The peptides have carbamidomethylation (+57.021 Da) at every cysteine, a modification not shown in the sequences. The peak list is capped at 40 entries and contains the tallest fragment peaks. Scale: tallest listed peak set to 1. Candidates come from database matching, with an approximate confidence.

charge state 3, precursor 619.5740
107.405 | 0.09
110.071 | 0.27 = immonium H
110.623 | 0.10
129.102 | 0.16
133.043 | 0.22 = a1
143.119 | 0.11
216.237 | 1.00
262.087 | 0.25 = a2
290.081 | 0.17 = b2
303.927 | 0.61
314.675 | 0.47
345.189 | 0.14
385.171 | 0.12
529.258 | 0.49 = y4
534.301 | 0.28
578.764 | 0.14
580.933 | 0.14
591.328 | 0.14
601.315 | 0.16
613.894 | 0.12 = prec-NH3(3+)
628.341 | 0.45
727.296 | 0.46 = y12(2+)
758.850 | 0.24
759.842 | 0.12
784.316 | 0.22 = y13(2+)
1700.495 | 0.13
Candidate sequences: {"CENPCHAGNCQPCPR": "60%"}

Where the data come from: In terms of species, the sample is from Mus musculus. Enzyme: trypsin. Spectra were acquired by HCD fragmentation; the instrument was Q Exactive HF-X.